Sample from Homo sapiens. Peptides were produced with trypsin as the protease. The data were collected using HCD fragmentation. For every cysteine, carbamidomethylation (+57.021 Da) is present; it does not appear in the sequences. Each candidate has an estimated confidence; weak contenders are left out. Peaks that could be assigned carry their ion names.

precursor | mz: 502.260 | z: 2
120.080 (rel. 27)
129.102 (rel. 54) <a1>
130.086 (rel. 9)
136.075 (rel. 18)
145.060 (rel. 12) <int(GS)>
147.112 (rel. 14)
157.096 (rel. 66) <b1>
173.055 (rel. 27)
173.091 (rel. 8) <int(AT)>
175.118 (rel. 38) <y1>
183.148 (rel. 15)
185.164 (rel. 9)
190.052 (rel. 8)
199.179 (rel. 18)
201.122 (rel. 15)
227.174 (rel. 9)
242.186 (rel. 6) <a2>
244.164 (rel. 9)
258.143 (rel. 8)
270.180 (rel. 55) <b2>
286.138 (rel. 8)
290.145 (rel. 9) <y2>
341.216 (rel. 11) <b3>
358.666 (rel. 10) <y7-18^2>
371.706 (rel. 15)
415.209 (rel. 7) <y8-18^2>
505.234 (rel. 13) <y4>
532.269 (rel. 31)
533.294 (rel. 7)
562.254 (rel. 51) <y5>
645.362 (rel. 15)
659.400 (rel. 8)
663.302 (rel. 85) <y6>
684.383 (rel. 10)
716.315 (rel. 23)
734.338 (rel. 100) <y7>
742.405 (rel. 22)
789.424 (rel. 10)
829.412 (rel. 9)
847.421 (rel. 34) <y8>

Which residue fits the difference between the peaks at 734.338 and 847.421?
The gap is 113.083, which matches leucine or isoleucine (L/I), residue mass 113.084.

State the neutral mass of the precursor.
It is 1002.505 Da, since (m/z − 1.00728) × 2 gives that value.

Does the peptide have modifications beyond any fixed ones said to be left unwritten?
Yes. To report: carbamylation on the N-terminus.

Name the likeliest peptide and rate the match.
#1 [Carbamyl]-LLATGSQDR - 0.99

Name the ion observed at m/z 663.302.
The m/z 663.302 peak is y6, meaning the last 6 residues (TGSQDR), charge 1+.

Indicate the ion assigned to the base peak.
m/z 734.338 = y7; the last 7 residues (ATGSQDR), charge 1+.